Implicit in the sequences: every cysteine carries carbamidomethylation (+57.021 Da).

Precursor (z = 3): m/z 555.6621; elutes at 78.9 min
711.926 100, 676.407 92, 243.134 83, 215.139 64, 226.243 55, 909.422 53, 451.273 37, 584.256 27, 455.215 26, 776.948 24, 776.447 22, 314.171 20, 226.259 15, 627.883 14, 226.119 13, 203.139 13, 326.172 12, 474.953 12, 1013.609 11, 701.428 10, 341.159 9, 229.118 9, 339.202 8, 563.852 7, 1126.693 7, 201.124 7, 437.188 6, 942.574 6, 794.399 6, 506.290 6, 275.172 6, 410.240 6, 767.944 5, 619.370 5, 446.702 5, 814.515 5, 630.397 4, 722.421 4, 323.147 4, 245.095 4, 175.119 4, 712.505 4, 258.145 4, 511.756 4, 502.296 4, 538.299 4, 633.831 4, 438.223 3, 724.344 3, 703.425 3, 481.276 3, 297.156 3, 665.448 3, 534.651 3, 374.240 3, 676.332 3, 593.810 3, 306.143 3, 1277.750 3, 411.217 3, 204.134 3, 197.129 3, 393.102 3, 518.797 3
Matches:
1. LEAPQLAQIAKQVQK, 0.99
Elemental formula: C74H129N21O22 | Calculated monoisotopic mass: 1663.9621 Da | Explained intensity: 64% | Protein match: ATP synthase subunit delta, chloroplastic (ATPD, Q9SSS9) | Species: Arabidopsis thaliana | Order not shown by the fragments: Q14-K15
Assignments: 275.172 y2 | 374.240 y3 | 502.296 y4 | 630.397 y5 | 701.428 y6 | 814.515 y7 | 942.574 y8 | 1013.609 y9 | 1126.693 y10 | 563.852 y10^2 | 627.883 y11^2 | 676.407 y12^2 | 451.273 y12^3 | 711.926 y13^2 | 474.953 y13^3 | 776.447 y14^2 | 243.134 b2 | 314.171 b3 | 258.145 y2-17 | 619.370 y11-17^2 | 215.139 a2 | 226.119 int. PQ | 297.156 int. APQ | 339.202 int. PQL | 410.240 int. APQL | 538.299 int. PQLAQ | 776.948 y14^2 isotope

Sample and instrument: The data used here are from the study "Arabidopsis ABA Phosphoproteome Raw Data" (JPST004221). The sample was taken from Arabidopsis thaliana. Recorded for this sample: strain: Col-0; genotype: wild type; material: shoot; treatment: abscisic acid (ABA); dose: 50 µM; time: 90 min; extract: phosphopeptide enrichment (HAMMOC). enzyme=trypsin. MS/MS on Q Exactive, fragmentation by HCD.